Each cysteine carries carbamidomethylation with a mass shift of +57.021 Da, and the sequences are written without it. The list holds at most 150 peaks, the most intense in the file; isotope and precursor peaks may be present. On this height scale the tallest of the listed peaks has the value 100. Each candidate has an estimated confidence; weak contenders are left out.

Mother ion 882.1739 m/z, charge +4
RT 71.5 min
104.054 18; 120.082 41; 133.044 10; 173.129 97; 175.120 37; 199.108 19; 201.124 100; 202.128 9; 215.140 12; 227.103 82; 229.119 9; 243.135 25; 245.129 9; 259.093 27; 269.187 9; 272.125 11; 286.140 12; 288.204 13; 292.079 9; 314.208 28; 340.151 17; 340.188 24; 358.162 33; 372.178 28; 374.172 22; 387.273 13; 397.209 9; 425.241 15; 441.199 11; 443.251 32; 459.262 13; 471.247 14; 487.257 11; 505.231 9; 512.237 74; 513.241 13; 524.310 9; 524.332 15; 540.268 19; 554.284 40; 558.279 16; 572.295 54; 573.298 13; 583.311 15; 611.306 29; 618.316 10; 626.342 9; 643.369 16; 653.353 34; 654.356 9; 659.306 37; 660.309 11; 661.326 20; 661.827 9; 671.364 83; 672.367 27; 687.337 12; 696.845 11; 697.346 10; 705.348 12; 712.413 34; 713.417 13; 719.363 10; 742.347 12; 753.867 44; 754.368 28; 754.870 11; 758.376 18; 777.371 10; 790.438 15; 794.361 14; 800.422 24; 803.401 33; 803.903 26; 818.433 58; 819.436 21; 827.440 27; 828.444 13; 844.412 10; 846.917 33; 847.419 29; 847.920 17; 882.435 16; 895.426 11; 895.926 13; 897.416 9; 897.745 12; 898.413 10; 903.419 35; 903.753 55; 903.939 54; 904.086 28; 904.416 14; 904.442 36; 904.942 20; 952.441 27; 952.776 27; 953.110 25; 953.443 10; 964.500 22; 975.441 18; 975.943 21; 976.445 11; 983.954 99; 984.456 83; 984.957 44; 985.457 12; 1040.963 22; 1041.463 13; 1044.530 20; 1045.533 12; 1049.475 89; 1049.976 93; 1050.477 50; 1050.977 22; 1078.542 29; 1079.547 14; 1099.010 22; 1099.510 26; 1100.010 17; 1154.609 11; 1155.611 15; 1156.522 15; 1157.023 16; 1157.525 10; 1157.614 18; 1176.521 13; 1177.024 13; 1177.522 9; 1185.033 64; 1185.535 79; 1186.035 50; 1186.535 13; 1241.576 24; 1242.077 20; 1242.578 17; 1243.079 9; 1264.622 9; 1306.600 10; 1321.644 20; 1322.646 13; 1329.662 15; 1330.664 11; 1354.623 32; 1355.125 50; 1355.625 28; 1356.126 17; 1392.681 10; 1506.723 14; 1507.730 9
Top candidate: SLIEEVFPEIGDVMCNSVNAGWNHDSTHVIR
Chance of being right: 99%
Also possible: none close
Theoretical neutral mass: 3524.6453 Da | Share of listed intensity explained: 91% | Order not shown by the fragments: S1-L2, P8-E9, S26-T27
Annotation: b2 201.124 | y17^2+ 983.954 | a2 173.129 | y18^2+ M+1 1049.976 | y18^2+ 1049.475 | y17^2+ M+1 984.456 | b6 671.364 | internal PE 227.103 | y21^2+ M+1 1185.535 | internal PEIGD 512.237 | y21^2+ 1185.033 | b7 818.433 | y24^3+ M+1 903.753 | y16^2+ 903.939 | b5 572.295 | y18^2+ M+2 1050.477 | y21^2+ M+2 1186.035 | y24^2+ M+1 1355.125 | y17^2+ M+2 984.957 | y13^2+ 753.867 | immonium F 120.082 | b5-18 554.284 | y1 175.120 | y16^2+ M+1 904.442 | y24^3+ 903.419 | b6-18 653.353 | y6 712.413 | y15^2+ 846.917 | internal EEV 358.162 | y14^2+ 803.401 | b4 443.251 | y24^2+ 1354.623 | y9 1078.542 | internal PEIGDV 611.306 | y15^2+ M+1 847.419 | y24^2+ M+2 1355.625 | y24^3+ M+2 904.086 | y13^2+ M+1 754.368 | internal IEE 372.178 | b3 314.208 | internal EE 259.093 | y25^3+ M+1 952.776 | y25^3+ 952.441 | b6 M+1 672.367 | y7 827.440 | y14^2+ M+1 803.903 | y19^2+ M+1 1099.510 | y25^3+ M+2 953.110 | internal IE 243.135 | y22^2+ 1241.576 | b7-18 800.422 | internal PEI 340.188 | y19^2+ 1099.010 | y8 964.500 | internal FPE 374.172 | y18-17^2+ 1040.963 | y18^2+ M+3 1050.977 | y17-17^2+ M+1 975.943 | b7 M+1 819.436 | y11 1321.644 | y22^2+ M+1 1242.077 | y11^2+ 661.326 | b9 1044.530 | y16^2+ M+2 904.942 | internal PE-28 199.108 | b10 1157.614 | y17-17^2+ 975.441 | immonium M 104.054 | y19^2+ M+2 1100.010 | y22^2+ M+2 1242.578 | y24^2+ M+3 1356.126 | y15^2+ M+2 847.920 | internal EEV-18 340.151 | y20^2+ M+1 1157.023 | a6 643.369 | b12 1329.662 | y20^2+ 1156.522 | b4-18 425.241 | y4 524.332 | a7 790.438 | y24^3+ M+3 904.416 | y9 M+1 1079.547 | y13 1506.723 | internal IEEV 471.247 | y16-17^2+ M+1 895.926 | y2 288.204 | y7 M+1 828.444 | y18-17^2+ M+1 1041.463 | y21-17^2+ 1176.521 | y11 M+1 1322.646 | y21-17^2+ M+1 1177.024 | y21^2+ M+3 1186.535 | y6 M+1 713.417 | y3 387.273 | b5 M+1 573.298 | internal PEIGD M+1 513.241 | internal IE-28 215.140 | internal IGD 286.140 | b9 M+1 1045.533 | y17^2+ M+3 985.457 | internal FPEI 487.257 | internal GDV 272.125 | y17-17^2+ M+2 976.445 | y16-17^2+ 895.426 | y13^2+ M+2 754.870 | y12^2+ 696.845 | b12 M+1 1330.664 | y12 1392.681 | immonium C(cam) 133.044 | y25^3+ M+3 953.443 | y20^2+ M+2 1157.525 | y12^2+ M+1 697.346 | internal EEVF 505.231 | y21-17^2+ M+2 1177.522 | y10 1264.622 | internal PEIG 397.209 | internal FP 245.129 | internal MC 292.079 | internal EV 229.119 | y11^2+ M+1 661.827 | b2 M+1 202.128 | b6-18 M+1 654.356 | y13 M+1 1507.730 | y22^2+ M+3 1243.079

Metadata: Biological source: Homo sapiens. Sample details: strain: U2OS; material: cells; method: Q Exactive HF; fraction: F2. enzyme=trypsin. Precursor fragmentation: HCD.